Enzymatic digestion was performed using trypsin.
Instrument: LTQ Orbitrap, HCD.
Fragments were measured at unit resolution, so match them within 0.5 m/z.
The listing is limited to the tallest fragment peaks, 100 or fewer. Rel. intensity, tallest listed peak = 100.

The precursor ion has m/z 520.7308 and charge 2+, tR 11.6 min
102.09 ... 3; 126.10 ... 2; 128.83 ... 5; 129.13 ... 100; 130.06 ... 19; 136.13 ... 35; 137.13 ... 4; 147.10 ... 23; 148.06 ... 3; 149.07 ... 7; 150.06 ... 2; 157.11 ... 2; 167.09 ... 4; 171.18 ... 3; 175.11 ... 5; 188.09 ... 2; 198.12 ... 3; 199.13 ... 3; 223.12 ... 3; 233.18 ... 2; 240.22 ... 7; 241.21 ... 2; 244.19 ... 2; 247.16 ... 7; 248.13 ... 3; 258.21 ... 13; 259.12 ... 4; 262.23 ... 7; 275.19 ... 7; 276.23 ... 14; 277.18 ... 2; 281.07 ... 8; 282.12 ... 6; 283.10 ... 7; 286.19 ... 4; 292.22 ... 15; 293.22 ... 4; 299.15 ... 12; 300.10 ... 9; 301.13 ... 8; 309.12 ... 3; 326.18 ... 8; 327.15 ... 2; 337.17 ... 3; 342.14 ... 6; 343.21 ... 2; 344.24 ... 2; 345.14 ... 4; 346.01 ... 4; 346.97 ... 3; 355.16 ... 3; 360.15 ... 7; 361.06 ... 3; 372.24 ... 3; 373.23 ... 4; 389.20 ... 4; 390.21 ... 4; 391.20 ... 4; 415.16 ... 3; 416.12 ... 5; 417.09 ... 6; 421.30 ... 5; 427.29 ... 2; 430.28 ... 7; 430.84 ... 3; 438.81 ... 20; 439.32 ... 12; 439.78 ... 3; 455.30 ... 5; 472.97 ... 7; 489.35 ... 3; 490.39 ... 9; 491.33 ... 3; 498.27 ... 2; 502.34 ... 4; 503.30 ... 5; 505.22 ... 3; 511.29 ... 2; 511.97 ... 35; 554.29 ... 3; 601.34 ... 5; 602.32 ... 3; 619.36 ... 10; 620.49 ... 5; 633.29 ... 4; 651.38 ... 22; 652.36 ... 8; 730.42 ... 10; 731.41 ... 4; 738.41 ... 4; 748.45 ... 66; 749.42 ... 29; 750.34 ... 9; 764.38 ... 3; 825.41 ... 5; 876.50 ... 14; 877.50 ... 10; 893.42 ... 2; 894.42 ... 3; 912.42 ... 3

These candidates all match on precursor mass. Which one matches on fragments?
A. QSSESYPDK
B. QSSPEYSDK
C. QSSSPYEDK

C

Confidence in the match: high, 98%
Ion assignments:
* 129.13 = y1-H2O
* 136.13 = imm(Y)
* 511.97 = p-H2O++
* 147.10 = y1
* 651.38 = y5
* 876.50 = b8-H2O
* 877.50 = b8-H2O isotope
* 652.36 = y5 isotope
* 262.23 = y2
* 275.19 = a3
* 825.41 = y7
* 391.20 = y3
* 738.41 = y6
* 286.19 = b3-NH3
* 554.29 = y4
* 912.42 = y8
* 199.13 = b2-NH3
* 198.12 = b2-H2O
* 372.24 = b4-H2O
* 188.09 = a2